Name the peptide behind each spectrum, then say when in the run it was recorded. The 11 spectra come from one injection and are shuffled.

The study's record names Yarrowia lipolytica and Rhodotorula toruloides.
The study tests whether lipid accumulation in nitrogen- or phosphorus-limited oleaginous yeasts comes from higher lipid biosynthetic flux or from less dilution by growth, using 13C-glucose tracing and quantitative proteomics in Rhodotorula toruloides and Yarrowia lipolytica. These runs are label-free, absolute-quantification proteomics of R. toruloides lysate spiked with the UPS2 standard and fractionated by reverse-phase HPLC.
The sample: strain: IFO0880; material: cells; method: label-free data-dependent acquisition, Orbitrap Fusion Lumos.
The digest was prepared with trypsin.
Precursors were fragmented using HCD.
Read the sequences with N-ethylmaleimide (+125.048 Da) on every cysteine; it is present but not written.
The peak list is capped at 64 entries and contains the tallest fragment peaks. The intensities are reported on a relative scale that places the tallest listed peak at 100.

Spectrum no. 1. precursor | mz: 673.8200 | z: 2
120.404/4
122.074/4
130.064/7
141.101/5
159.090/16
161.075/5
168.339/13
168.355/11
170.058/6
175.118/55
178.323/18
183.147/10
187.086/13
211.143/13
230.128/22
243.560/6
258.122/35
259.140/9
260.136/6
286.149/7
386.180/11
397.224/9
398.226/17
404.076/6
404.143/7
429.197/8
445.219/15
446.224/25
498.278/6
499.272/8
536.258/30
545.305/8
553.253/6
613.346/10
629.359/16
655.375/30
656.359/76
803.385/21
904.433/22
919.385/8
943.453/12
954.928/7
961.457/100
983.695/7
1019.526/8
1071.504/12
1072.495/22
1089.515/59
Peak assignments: 159.090 W immonium | 175.118 y1 | 230.128 a2 | 258.122 b2 | 286.149 y2-NH3 | 386.180 b3 | 536.258 y9-H2O²⁺ | 545.305 y4 | 803.385 y6 | 904.433 y7 | 943.453 y8-H2O | 961.457 y8 | 1071.504 y9-H2O | 1072.495 y9-NH3 | 1089.515 y9
Match: AWQGTEEELQR
Match confidence: 0.99
Alternatives: nothing close
RT: 36.2 min

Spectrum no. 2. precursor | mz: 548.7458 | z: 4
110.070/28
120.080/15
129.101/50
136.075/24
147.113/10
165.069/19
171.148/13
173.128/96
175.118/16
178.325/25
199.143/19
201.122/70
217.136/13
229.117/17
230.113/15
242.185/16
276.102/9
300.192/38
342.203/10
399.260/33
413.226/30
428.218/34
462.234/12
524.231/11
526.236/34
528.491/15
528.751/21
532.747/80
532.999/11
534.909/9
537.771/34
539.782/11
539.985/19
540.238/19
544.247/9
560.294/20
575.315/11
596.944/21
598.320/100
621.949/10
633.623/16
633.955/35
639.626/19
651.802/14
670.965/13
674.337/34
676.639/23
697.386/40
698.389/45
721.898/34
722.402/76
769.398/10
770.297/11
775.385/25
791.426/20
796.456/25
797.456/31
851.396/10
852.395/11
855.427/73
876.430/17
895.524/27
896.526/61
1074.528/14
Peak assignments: 110.070 H immonium | 120.080 F immonium | 136.075 Y immonium | 175.118 y1 | 276.102 b2 | 413.226 y3 | 532.747 p-CH4SO⁴⁺ | 532.999 p-CH4SO⁴⁺ 13C | 534.909 y12³⁺ | 537.771 y9²⁺ | 544.247 p-H2O⁴⁺ | 560.294 y4 | 596.944 y14³⁺ | 639.626 y15³⁺ | 651.802 y10²⁺ | 674.337 y5 | 775.385 y6 | 851.396 y13²⁺ | 876.430 y7 | 1074.528 y9
Match: M[Oxidation]QQSVHYCPTTTNFHTR
Match confidence: 0.99
Alternatives: nothing close
Likely co-fragmented peptide: TVVVVPPEQK [z=2] - 147.113 y1 | 201.122 b2 | 300.192 b3 | 399.260 b4 | 598.320 y5 | 697.386 y6 | 796.456 y7 | 895.524 y8
RT: 39.6 min

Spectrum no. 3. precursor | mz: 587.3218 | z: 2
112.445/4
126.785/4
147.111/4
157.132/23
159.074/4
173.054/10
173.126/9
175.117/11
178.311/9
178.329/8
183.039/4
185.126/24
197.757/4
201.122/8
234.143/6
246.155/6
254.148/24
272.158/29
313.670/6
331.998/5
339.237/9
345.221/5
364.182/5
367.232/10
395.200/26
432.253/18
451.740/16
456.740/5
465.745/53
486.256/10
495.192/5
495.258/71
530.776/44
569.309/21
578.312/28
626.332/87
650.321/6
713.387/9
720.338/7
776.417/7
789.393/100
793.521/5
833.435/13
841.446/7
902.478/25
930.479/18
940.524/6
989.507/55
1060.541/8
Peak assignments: 157.132 a2 | 159.074 int. AS | 173.126 int. SL-CO | 175.117 y1 | 185.126 b2 | 201.122 int. SL | 246.155 y2 | 254.148 b3-H2O | 272.158 b3 | 313.670 y6²⁺ | 345.221 y3 | 364.182 int. SLY | 367.232 b4-H2O | 395.200 y7²⁺ | 432.253 y4 | 451.740 y8²⁺ | 486.256 y9-H2O²⁺ | 495.258 y9²⁺ | 530.776 y10²⁺ | 569.309 y5 | 578.312 p-H2O²⁺ | 626.332 y6 | 789.393 y7 | 902.478 y8 | 989.507 y9 | 1060.541 y10
Match: LASLYGHSVAR
Match confidence: 0.99
Alternatives: nothing close
RT: 32.7 min

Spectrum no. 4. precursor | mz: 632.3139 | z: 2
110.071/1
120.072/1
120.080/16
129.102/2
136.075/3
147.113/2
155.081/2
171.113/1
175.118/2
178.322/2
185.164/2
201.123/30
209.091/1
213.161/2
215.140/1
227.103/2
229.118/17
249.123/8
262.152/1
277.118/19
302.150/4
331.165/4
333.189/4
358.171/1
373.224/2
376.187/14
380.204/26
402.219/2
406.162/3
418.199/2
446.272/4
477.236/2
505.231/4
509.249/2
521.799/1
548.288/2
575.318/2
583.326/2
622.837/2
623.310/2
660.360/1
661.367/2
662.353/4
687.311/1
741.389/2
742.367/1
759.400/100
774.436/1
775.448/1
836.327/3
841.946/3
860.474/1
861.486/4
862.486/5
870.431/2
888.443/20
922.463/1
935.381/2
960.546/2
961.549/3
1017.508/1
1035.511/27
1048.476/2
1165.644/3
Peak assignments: 120.080 F immonium | 175.118 y1 | 201.123 a2 | 209.091 int. EP-H2O | 227.103 int. EP | 229.118 b2 | 249.123 int. FE-CO | 262.152 y2 | 277.118 int. FE | 333.189 y3 | 376.187 b3 | 380.204 y7²⁺ | 446.272 y4 | 477.236 a4 | 505.231 b4 | 509.249 y9-H2O²⁺ | 575.318 y5 | 623.310 p-H2O²⁺ | 662.353 y6 | 741.389 y7-H2O | 742.367 y7-NH3 | 759.400 y7 | 870.431 y8-H2O | 888.443 y8 | 1017.508 y9-H2O | 1035.511 y9
Match: DIFEPSEIASR
Match confidence: 0.99
Alternatives: nothing close
RT: 60.0 min

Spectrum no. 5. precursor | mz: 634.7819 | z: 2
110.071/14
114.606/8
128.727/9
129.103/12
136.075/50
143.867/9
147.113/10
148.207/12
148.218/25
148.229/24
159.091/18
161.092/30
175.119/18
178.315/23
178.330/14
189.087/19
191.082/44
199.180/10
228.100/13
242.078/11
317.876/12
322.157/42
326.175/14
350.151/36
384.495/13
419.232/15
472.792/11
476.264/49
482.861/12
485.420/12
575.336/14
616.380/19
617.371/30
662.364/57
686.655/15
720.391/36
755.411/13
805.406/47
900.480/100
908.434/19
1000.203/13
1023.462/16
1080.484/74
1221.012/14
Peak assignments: 161.092 a2 | 175.119 y1 | 189.087 b2 | 228.100 b3-H2O | 476.264 y4 | 575.336 y5 | 662.364 y6 | 908.434 y8 | 1023.462 y9 | 1080.484 y10
Match: TSGDDMSVGPFR
Match confidence: 0.99
Alternatives: nothing close
RT: 50.1 min

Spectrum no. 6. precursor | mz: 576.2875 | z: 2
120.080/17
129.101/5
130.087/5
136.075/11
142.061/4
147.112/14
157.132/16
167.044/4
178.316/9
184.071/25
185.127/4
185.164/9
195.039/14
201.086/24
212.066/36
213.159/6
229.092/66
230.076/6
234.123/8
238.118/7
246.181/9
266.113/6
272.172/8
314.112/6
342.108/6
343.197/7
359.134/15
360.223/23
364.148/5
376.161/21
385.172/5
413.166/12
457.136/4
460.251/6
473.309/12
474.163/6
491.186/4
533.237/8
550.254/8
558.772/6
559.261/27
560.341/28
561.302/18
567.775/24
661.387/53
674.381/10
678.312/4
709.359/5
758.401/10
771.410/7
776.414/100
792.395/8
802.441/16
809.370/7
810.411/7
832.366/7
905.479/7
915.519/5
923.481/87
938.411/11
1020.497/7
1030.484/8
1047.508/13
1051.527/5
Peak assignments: 120.080 F immonium | 129.101 y1-H2O | 130.087 y1-NH3 | 147.112 y1 | 212.066 b2-NH3 | 229.092 b2 | 246.181 y2 | 343.197 y3-NH3 | 359.134 b3-NH3 | 360.223 y3 | 364.148 int. FDT | 376.161 b3 | 473.309 y4 | 474.163 b4-NH3 | 491.186 b4 | 560.341 y5 | 567.775 p-NH3²⁺ | 661.387 y6 | 758.401 y7-H2O | 776.414 y7 | 905.479 y8-H2O | 923.481 y8 | 1020.497 y9-NH3
Match: NNFDTSLNVK
Match confidence: 0.99
Alternatives: nothing close
RT: 42.4 min

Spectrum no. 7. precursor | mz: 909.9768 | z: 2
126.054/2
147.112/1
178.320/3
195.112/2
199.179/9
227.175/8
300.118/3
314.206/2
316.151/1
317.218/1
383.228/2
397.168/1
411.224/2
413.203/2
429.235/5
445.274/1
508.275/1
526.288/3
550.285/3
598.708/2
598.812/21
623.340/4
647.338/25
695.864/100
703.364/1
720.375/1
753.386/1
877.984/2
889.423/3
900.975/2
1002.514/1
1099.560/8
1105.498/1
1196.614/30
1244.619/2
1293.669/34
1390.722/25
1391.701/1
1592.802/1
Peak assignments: 147.112 y1 | 195.112 int. PP | 199.179 a2 | 227.175 b2 | 300.118 int. SDP | 314.206 b3 | 316.151 int. LSD | 317.218 y3 | 411.224 b4-H2O | 413.203 int. LSDP | 429.235 b4 | 445.274 y4 | 508.275 b5-H2O | 526.288 b5 | 550.285 y10²⁺ | 598.812 y11²⁺ | 623.340 b6 | 647.338 y12²⁺ | 695.864 y13²⁺ | 703.364 y6 | 889.423 y8 | 900.975 p-H2O²⁺ | 1002.514 y9 | 1099.560 y10 | 1196.614 y11 | 1293.669 y12 | 1390.722 y13
Match: LLSDPPPPLGEEEQGLK
Match confidence: 0.99
Alternatives: nothing close
RT: 61.6 min

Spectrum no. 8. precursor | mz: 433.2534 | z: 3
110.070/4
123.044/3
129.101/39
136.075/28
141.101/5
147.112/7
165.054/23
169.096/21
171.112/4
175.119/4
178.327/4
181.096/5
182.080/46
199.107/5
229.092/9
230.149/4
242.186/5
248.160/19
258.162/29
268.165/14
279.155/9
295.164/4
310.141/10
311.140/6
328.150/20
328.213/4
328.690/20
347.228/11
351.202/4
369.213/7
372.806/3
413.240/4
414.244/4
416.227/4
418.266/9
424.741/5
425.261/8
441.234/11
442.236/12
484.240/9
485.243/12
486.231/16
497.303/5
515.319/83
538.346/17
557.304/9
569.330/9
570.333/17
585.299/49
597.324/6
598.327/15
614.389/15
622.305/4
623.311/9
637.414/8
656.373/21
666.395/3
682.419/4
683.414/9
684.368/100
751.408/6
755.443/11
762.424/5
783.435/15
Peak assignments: 129.101 y1-H2O | 141.101 int. PA-CO | 147.112 y1 | 169.096 int. PA | 171.112 int. AV | 230.149 y2-H2O | 248.160 y2 | 258.162 y5²⁺ | 268.165 int. VPA | 347.228 y3 | 369.213 int. PAVT | 413.240 int. DVVV | 418.266 y4 | 486.231 b4 | 497.303 y5-H2O | 515.319 y5 | 557.304 a5 | 585.299 b5 | 614.389 y6 | 656.373 a6 | 684.368 b6 | 755.443 a7 | 783.435 b7
Match: VDRDVVVPAVTK
Match confidence: 0.99
Alternatives: nothing close
RT: 39.3 min

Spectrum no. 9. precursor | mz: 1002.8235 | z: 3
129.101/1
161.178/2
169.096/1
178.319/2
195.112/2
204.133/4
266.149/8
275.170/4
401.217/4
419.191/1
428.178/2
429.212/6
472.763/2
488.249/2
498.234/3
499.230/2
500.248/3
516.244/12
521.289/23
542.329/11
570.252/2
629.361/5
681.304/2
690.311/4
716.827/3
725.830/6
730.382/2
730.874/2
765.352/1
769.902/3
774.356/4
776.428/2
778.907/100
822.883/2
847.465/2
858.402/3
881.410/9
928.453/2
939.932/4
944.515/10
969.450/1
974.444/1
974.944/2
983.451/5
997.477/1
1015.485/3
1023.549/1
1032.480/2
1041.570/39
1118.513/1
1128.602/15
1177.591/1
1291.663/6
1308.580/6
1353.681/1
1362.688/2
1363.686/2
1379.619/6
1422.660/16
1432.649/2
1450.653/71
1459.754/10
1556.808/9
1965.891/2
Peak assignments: 129.101 y1-H2O | 169.096 int. AP | 195.112 int. PP | 204.133 y2 | 266.149 int. APP | 275.170 y3 | 419.191 int. PAYS | 428.178 int. PGASD | 429.212 int. PPAY | 472.763 y10²⁺ | 500.248 int. PPAFS | 516.244 int. PPAYS | 521.289 y11²⁺ | 542.329 y6 | 629.361 y7 | 681.304 b15-H2O²⁺ | 690.311 b15²⁺ | 716.827 b16-H2O²⁺ | 725.830 b16²⁺ | 730.382 y15²⁺ | 765.352 b17-H2O²⁺ | 769.902 y16-H2O²⁺ | 774.356 b17²⁺ | 776.428 y8 | 778.907 y16²⁺ | 822.883 b18²⁺ | 847.465 y9 | 858.402 b19²⁺ | 881.410 b9 | 939.932 b20²⁺ | 944.515 y10 | 974.444 b21-H2O²⁺ | 974.944 b21-NH3²⁺ | 983.451 b21²⁺ | 1041.570 y11 | 1128.602 y12 | 1291.663 y13 | 1308.580 b14 | 1379.619 b15 | 1422.660 a16 | 1432.649 b16-H2O | 1450.653 b16 | 1459.754 y15 | 1556.808 y16 | 1965.891 b21
Match: SGTSSSFARPGASDAAPPAYSPPAFSPGLAGK
Match confidence: 0.99
Alternatives: nothing close
RT: 61.0 min

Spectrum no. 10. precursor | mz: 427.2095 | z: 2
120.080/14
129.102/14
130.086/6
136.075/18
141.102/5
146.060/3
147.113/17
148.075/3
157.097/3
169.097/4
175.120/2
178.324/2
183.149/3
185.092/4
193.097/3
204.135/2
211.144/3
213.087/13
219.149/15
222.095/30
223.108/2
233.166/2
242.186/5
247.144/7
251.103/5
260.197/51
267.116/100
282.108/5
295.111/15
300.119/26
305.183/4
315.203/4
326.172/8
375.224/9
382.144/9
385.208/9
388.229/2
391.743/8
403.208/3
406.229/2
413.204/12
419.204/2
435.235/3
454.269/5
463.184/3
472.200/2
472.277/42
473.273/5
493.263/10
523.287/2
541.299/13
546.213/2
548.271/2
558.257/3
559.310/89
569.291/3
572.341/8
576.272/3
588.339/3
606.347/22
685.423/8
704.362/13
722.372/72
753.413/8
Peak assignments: 129.102 y1-H2O | 130.086 y1-NH3 | 136.075 Y immonium | 147.113 y1 | 157.097 int. SP-CO | 185.092 int. SP | 213.087 int. PD | 223.108 int. YS-CO | 242.186 y2-H2O | 251.103 int. YS | 260.197 y2 | 267.116 a2 | 282.108 int. SPD-H2O | 295.111 b2 | 300.119 int. SPD | 326.172 int. PDL | 375.224 y3 | 382.144 b3 | 413.204 int. SPDL | 454.269 y4-H2O | 463.184 int. YSPD | 472.277 y4 | 541.299 y5-H2O | 559.310 y5 | 704.362 y6-H2O | 722.372 y6
Match: MYSPDLK
Match confidence: 0.99
Alternatives: nothing close
RT: 35.4 min

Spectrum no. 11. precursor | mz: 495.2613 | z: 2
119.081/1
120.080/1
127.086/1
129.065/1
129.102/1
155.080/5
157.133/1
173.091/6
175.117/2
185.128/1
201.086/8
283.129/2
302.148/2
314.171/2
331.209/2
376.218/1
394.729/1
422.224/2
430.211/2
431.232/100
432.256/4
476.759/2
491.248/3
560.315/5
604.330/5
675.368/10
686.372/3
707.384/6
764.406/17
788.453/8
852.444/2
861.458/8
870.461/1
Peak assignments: 120.080 F immonium | 127.086 int. PG-CO | 129.065 b2 | 155.080 int. PG | 175.117 y1 | 302.148 int. PGF | 331.209 y3 | 422.224 y8-H2O²⁺ | 430.211 b5 | 431.232 y8²⁺ | 432.256 y4 | 560.315 y5 | 707.384 y6 | 764.406 y7 | 861.458 y8
Match: GAPGFQTGVR
Match confidence: 0.99
Alternatives: nothing close
Likely co-fragmented peptide: AEIAIDTQK [z=2] - 201.086 b2 | 314.171 b3 | 376.218 y3 | 491.248 y4 | 604.330 y5 | 675.368 y6 | 788.453 y7
RT: 32.4 min